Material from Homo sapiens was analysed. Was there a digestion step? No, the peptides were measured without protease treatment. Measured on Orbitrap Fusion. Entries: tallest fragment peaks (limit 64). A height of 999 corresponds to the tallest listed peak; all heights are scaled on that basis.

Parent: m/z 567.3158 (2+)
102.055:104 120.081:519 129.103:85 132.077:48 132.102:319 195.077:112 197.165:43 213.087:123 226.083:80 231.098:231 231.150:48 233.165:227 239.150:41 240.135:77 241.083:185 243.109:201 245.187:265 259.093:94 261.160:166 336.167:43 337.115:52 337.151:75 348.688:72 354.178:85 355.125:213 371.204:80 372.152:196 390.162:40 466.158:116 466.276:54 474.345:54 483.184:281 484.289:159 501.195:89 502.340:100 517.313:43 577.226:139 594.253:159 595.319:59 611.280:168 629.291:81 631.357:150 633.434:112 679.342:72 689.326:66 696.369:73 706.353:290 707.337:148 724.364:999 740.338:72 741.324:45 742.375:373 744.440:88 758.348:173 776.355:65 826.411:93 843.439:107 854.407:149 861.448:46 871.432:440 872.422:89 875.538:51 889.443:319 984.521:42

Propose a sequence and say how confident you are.
EENQKIFLL
Conf.: confident, 99%

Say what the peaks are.
132.102 = y1; 245.187 = y2; 633.434 = y5; 875.538 = y7; 259.093 = b2; 501.195 = b4; 629.291 = b5; 742.375 = b6; 889.443 = b7; 241.083 = b2-H2O; 355.125 = b3-H2O; 483.184 = b4-H2O; 611.280 = b5-H2O; 724.364 = b6-H2O; 871.432 = b7-H2O; 872.422 = b7-NH3; 984.521 = b8-H2O; 102.055 = a1; 231.098 = a2; 861.448 = a7; 233.165 = IF-CO internal; 243.109 = NQ internal; 261.160 = IF internal; 371.204 = NQK internal; 372.152 = ENQ internal; 484.289 = NQKI internal; 502.340 = KIFL internal; 517.313 = QKIF internal; 120.081 = F immonium

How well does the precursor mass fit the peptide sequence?
The mass error is +3.7 ppm, as the calculated m/z is 567.3137.

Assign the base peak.
For m/z 724.364, the assignment is b6-H2O: the first 6 residues (EENQKI), charge 1+ after loss of water.

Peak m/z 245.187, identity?
m/z 245.187: y2, the last 2 residues (LL), charge 1+.